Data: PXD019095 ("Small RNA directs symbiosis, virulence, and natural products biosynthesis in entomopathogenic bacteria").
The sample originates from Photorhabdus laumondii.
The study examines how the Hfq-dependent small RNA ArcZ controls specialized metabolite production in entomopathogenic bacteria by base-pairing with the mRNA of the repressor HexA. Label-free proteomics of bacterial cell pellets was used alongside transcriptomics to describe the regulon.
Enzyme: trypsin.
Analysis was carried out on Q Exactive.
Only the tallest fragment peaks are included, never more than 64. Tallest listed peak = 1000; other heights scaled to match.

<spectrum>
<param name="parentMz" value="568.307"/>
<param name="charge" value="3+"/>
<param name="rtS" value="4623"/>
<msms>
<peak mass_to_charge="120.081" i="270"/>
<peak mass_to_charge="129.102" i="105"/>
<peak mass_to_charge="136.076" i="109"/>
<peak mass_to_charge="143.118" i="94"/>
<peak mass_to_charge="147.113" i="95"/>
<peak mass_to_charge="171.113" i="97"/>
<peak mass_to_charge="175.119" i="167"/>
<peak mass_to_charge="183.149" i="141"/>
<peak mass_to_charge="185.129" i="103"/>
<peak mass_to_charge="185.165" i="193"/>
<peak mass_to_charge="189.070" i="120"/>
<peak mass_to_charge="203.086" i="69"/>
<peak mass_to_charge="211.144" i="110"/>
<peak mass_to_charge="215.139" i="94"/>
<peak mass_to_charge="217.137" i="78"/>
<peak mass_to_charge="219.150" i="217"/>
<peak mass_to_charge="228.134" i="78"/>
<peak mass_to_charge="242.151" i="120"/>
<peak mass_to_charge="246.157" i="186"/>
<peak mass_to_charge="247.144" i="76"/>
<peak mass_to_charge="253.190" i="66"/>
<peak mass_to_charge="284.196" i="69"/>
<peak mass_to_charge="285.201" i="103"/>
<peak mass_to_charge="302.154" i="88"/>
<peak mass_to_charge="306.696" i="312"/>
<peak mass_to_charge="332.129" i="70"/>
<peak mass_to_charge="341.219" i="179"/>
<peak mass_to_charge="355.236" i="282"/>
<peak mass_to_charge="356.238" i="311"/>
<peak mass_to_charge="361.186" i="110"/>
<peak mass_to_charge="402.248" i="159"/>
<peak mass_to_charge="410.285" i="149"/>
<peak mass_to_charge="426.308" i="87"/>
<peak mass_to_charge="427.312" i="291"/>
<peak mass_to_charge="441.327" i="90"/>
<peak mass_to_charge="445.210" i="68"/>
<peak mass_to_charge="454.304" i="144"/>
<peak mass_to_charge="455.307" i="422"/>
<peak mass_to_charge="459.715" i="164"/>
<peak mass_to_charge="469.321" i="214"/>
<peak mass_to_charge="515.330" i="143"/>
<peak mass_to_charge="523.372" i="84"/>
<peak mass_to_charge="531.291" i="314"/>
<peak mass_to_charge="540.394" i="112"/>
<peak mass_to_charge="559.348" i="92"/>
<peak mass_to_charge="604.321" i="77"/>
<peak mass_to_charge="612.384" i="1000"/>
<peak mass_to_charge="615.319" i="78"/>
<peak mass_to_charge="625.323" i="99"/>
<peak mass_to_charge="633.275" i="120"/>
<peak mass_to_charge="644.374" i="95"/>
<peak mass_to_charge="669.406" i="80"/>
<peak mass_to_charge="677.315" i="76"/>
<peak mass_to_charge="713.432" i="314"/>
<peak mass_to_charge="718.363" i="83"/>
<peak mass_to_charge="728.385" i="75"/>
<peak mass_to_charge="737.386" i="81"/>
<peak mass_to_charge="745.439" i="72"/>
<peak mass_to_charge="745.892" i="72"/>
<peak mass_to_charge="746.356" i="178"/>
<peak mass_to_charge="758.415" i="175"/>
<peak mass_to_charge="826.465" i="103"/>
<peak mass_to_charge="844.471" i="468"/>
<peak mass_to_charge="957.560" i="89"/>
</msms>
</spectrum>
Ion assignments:
y1 175.119
y3 402.248
y4 515.330
y5 612.384
y5^2 306.696
y6 713.432
y7 844.471
y8 957.560
b2 189.070
b3 302.154
b6 633.275
b7 746.356
y7-H2O 826.465
a7 718.363
internal GLA 242.151
internal AME 332.129
internal LVQ 341.219
internal LAME 445.210
Proposed peptides:
1. MGLAMELIMTPLVQR [99%]
Mods: none; Protein match: Phosphoribulokinase (GPY51_12230, A0A6L9JNC3); Protein positions: 267-281; Organism: Photorhabdus laumondii; Measured neutral mass: 1701.899 Da; Stretches of unproven order: M1-G2, A4-E6, V13-Q14